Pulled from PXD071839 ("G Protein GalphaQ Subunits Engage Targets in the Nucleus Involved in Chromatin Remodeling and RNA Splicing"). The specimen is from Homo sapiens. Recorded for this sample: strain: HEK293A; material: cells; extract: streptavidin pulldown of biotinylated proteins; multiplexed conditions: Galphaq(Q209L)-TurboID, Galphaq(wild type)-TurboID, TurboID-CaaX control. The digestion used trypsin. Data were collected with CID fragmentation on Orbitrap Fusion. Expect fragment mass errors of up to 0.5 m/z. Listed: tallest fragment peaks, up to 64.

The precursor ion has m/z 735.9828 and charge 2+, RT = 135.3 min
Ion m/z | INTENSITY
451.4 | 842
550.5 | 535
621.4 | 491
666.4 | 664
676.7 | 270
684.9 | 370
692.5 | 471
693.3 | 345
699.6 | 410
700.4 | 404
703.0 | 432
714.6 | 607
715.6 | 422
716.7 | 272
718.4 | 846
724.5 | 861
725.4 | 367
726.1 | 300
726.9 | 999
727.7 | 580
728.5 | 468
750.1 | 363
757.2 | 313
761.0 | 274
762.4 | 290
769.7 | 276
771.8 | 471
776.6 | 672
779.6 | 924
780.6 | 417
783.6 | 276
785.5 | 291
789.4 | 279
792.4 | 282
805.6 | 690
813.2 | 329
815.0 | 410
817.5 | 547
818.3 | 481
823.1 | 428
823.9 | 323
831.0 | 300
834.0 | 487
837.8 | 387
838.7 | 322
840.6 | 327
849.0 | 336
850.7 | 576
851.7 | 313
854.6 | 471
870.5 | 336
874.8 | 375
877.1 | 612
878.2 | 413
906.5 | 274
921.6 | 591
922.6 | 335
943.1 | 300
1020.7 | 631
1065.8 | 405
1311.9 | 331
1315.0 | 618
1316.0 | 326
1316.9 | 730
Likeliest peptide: (tmtpro)-TFLLAAVK(tmtpro)
ID confidence: 0.99
PTMs: a TMTpro tag on the N-terminus and a TMTpro tag on K8
Molecular formula: C58[13C]14H121N11[15N]4O16
Monoisotopic mass: 1469.9467 Da
Bond coverage: 6 of 7
Source protein: Protocadherin Fat 4 (FAT4, Q6V0I7)
Position in protein: 3760-3767
Species: Homo sapiens
Measured neutral mass: 1469.951 Da
Residues the ladder does not order: F2-L3
Identified fragments: 451.4 is y1 +K(tmtpro), 550.5 is y2 +V, 621.4 is y3 +A, 692.5 is y4 +A, 805.6 is y5 +L, 1065.8 is y7 +FL, 666.4 is b3 +(tmtpro)-TFL, 779.6 is b4 +L, 850.7 is b5 +A, 921.6 is b6 +A, 1020.7 is b7 +V, 726.9 is precursor-H2O 2+, 780.6 is b4 13C, 851.7 is b5 13C, 922.6 is b6 13C